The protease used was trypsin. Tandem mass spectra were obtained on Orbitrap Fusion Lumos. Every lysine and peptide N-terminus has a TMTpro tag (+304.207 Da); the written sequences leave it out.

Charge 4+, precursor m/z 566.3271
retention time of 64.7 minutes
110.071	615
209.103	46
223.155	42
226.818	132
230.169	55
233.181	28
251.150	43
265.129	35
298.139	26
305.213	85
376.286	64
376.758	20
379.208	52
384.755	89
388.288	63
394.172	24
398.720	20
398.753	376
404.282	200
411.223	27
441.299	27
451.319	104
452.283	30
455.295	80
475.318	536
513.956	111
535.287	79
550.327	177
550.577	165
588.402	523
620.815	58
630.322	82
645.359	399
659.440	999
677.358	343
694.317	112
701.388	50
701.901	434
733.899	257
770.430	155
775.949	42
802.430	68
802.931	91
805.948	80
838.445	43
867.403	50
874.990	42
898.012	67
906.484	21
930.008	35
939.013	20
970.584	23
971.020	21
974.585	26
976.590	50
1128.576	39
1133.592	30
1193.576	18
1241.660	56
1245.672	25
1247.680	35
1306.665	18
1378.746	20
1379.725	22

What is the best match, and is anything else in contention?
VALAHLLNREEM[+15.9949]NK (confidence 0.99)

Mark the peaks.
| m/z | ion |
|---|---|
| 451.319 | y1 |
| 620.815 | y7++ |
| 677.358 | y8++ |
| 733.899 | y9++ |
| 802.430 | y10++ |
| 535.287 | y10+++ |
| 930.008 | y13++ |
| 404.282 | b1 |
| 475.318 | b2 |
| 588.402 | b3 |
| 659.440 | b4 |
| 398.753 | b5++ |
| 455.295 | b6++ |
| 775.949 | b11++ |
| 906.484 | b13++ |
| 645.359 | y8-CH4SO++ |
| 701.901 | y9-CH4SO++ |
| 770.430 | y10-CH4SO++ |
| 898.012 | y13-CH4SO++ |
| 376.286 | a1 |
| 550.327 | prec-CH4SO++++ |
| 209.103 | int AH |
| 223.155 | int HL-CO |
| 251.150 | int HL |
| 110.071 | imm. H |
| 305.213 | cleaved tag |
| 550.577 | prec-CH4SO++++ isotope |
| 802.931 | y10++ isotope |

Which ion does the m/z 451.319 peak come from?
m/z: 451.319 | Ion: y1 | Description: the last residue (K), charge 1+

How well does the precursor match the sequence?
The error is -0.8 ppm relative to the theoretical m/z of 566.3276.

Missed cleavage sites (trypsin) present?
1 missed, following R9.